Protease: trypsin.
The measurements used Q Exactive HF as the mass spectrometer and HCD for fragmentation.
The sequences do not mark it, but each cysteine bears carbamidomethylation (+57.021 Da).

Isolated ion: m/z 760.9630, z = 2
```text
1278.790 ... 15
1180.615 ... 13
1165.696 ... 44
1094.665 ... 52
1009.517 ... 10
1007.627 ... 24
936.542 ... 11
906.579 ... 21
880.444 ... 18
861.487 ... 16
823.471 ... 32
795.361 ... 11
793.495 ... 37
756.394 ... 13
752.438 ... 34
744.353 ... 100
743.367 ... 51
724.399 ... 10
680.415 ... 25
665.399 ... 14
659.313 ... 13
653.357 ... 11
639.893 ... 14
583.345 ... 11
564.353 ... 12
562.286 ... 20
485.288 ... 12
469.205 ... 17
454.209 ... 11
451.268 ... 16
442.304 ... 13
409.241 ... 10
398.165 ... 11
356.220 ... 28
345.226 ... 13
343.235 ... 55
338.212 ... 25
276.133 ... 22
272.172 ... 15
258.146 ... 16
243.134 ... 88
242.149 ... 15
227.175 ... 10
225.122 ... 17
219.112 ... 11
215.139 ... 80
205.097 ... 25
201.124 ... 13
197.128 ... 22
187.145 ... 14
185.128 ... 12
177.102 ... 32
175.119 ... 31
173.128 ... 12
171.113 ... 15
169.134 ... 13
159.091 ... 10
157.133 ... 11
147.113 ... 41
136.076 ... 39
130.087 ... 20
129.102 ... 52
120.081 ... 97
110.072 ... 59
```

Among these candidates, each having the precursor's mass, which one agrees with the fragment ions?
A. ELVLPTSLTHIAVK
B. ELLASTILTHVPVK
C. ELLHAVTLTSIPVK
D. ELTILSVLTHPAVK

Final answer: B, ELLASTILTHVPVK. b and y ions with a match: 5 for A, 13 for B, 8 for C and 4 for D.

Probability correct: 99%
Identified fragments: immonium H (110.07), y(1)-H2O (129.10), y(1)-NH3 (130.09), y(1) (147.11), int. LA-CO (157.13), int. VP-CO (169.13), int. LA (185.13), int. VP (197.13), a(2) (215.14), b(2)-H2O (225.12), int. LL (227.18), b(2) (243.13), b(3)-H2O (338.21), y(3) (343.24), b(3) (356.22), y(4) (442.30), int. LTHV (451.27), y(12) 2+ (639.89), y(6) (680.42), p-NH3 2+ (752.44), y(7) (793.50), y(8) (906.58), y(9) (1007.63), y(10) (1094.67), y(11) (1165.70), y(12) (1278.79)